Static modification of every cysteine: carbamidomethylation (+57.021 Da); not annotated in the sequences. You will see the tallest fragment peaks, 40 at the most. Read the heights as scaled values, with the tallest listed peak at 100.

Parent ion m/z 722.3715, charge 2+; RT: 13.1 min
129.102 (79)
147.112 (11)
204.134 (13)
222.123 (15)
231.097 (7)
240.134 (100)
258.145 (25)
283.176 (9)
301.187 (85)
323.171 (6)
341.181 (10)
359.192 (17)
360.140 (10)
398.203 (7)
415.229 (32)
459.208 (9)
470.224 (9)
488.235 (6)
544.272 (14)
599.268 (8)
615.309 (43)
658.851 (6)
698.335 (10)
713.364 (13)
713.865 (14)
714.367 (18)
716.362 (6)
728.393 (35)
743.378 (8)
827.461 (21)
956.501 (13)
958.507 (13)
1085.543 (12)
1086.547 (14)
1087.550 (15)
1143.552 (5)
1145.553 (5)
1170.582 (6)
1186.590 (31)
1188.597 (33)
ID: EKTEEVIAENPGK
Chance of being right: 0.99
Modifications: none | Theoretical neutral mass: 1442.7253 Da | Precursor error: +2.2 ppm | Cleavages seen: 11 of 12 | Organism: Escherichia coli | Observed mass: 1442.728 Da
Assigned peaks:
y1: 147.112
y2: 204.134
y3: 301.187
y4: 415.229
y5: 544.272
y6: 615.309
y7: 728.393
y8: 827.461
y9: 956.501
y10: 1085.543
y11: 1186.590
b2: 258.145
b3: 359.192
b4: 488.235
b10: 1143.552
y1-18: 129.102
y3-18: 283.176
y4-17: 398.203
b2-18: 240.134
b3-18: 341.181
b4-18: 470.224
b5-18: 599.268
b6-18: 698.335
prec-18^2: 713.364
internal TE: 231.097
internal TEE: 360.140
internal TEEV: 459.208
prec-18^2 isotope: 713.865
prec-18^2 2nd isotope: 714.367
y10 isotope: 1086.547
y10 2nd isotope: 1087.550

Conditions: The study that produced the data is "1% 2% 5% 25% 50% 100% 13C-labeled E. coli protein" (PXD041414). Taxon: Escherichia coli. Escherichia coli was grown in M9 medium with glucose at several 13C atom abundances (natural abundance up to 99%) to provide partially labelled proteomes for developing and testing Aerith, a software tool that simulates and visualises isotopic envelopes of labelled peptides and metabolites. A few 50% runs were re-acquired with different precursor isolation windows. Protease: trypsin. Instrument = Orbitrap Fusion; fragmentation = HCD.